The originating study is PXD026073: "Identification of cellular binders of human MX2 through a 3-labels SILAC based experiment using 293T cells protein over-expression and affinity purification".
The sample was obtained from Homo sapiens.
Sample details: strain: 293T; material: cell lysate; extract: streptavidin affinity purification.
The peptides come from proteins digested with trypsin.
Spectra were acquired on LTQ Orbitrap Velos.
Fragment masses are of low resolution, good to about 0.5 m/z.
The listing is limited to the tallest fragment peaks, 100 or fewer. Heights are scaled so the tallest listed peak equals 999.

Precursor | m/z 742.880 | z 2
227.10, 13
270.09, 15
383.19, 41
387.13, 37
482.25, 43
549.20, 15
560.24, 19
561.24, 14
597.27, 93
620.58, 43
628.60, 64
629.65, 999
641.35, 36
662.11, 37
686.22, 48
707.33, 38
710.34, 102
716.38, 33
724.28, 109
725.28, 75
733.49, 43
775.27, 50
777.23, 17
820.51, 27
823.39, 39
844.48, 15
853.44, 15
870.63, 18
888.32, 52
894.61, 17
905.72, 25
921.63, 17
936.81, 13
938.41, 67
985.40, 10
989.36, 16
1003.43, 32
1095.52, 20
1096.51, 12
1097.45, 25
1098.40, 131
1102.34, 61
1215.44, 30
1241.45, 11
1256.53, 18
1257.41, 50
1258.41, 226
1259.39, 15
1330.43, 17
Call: LIC(+57.02)C(+57.02)DILDVLDK(+8.01) (99%)
Mods: carbamidomethylation on C3, carbamidomethylation on C4 and a heavy SILAC label on K12; Elemental formula: C57[13C]6H109N13[15N]2O21S2; Monoisotopic mass: 1483.7506 Da; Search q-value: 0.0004; From protein: 14-3-3 protein epsilon (YWHAE, P62258); Position in protein: 95-106; Organism: Homo sapiens; Precursor neutral mass: 1483.745 Da
Peaks accounted for:
227.10 → b2+
270.09 → y2+
383.19 → y3+
387.13 → b3+
482.25 → y4+
597.27 → y5+
629.65 → y10++
662.11 → b5+
686.22 → y11++
710.34 → y6+
775.27 → b6+
823.39 → y7+
888.32 → b7+
938.41 → y8+
985.40 → b8-H2O+
1003.43 → b8+
1098.40 → y9+
1102.34 → b9+
1215.44 → b10+
1258.41 → y10+
1259.39 → y10+ 13C